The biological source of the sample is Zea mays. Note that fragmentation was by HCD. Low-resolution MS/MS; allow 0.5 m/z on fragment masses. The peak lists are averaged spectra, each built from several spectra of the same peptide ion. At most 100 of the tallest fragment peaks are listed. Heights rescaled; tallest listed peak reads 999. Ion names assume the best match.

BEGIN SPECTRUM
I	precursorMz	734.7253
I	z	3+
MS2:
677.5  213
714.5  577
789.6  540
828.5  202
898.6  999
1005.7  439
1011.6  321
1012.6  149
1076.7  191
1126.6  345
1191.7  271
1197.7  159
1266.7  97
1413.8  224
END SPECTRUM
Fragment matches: 789.6 y7, 1005.7 y9, 1076.7 y10, 1191.7 y11, 714.5 b6, 898.6 b8, 1011.6 b9, 1126.6 b10, 1197.7 b11, 1413.8 b13, 1266.7 b12-18, 1012.6 b9 13C
Top hit: RIEGEELALDASELVITSTR - probable, 90%
Elemental formula: C93H160N26O35
Explained intensity: 91%
Protein: Sucrose-phosphate synthase (SPS, P31927)
Order not shown by the fragments: R1-E6, L7-A8, S12-E13, L14-R20